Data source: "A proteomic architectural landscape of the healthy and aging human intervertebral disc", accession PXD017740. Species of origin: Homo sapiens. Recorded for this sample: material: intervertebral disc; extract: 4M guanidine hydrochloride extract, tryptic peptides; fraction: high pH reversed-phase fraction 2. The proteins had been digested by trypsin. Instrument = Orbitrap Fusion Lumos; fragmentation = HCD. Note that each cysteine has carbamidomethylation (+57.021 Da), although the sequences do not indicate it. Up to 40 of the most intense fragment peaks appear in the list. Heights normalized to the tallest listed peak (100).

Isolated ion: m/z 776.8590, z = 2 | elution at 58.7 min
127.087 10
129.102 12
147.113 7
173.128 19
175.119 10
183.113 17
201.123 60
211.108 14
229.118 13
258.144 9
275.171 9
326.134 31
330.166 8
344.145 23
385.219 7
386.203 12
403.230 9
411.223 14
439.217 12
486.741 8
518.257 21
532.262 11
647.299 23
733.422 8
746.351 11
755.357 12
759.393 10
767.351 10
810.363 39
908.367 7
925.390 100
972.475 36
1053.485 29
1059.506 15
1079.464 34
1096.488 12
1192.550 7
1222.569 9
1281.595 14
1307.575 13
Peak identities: 147.113: y1 +K, 275.171: y2 +Q, 403.230: y3 +Q, 518.257: y4 +D, 647.299: y5 +E, 810.363: y6 +Y, 925.390: y7 +D, 1096.488: y8 +K[Carbamyl], 229.118: b2 +EV, 344.145: b3 +D, 129.102: y1-H2O, 258.144: y2-NH3, 385.219: y3-H2O, 386.203: y3-NH3, 908.367: y7-NH3, 1079.464: y8-NH3, 1192.550: y9-NH3, 1307.575: y10-NH3, 211.108: b2-H2O, 326.134: b3-H2O, 439.217: b4-H2O, 201.123: a2
Candidate: EVDLK[Carbamyl]DYEDQQK (prob. 90%)
Modified residues: carbamylation on K5; Chemical formula: C65H101N17O27; Precursor mass error: -1.2 ppm; Protein match: Fibrinogen alpha chain (FGA, P02671); Location: 191-202; Organism: Homo sapiens; Precursor neutral mass: 1551.703 Da